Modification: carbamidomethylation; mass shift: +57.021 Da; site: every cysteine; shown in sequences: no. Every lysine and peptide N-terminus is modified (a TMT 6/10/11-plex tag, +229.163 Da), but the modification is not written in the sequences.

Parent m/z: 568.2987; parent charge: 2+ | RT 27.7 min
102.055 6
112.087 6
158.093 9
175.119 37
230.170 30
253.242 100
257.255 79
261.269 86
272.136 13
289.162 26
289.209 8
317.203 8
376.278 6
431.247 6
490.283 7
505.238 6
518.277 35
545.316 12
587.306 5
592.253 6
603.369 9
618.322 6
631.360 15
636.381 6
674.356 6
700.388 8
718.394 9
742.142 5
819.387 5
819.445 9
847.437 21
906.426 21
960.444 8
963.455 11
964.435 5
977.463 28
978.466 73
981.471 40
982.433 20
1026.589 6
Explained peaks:
y_1	175.119
y_2	289.162
y_4	505.238
y_5	618.322
b_1	317.203
b_2	431.247
b_3	518.277
b_4	631.360
b_5	718.394
b_6	847.437
y_1-NH3	158.093
y_2-NH3	272.136
b_5-H2O	700.388
a_1	289.209
a_3	490.283
a_4	603.369
a_6	819.445
Imm-E	102.055
Imm-R-NH3	112.087
whole tag	230.170
Putative IDs: {"SNSISENR": 0.99}
Theoretical neutral mass: 1134.5832 Da
Bonds covered: 7 of 7
Protein: Centrosomal protein 43 (MGAL_10B034682, A0A8B6CI47)
Position in protein: 251-258
Species: Mytilus galloprovincialis
Observed mass: 1134.583 Da
Residues the ladder does not order: none

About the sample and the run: Organism: Mytilus galloprovincialis. Sample conditions: run type: fraction series; material: gills; mixed conditions: control, solvent control (acetone) and TDCPP 10 µg/L at 7 and 28 days; extract: high pH reversed-phase peptide fraction; fraction: fraction 1. Proteins were subjected to digestion with trypsin. MS/MS acquired on LTQ Orbitrap Elite.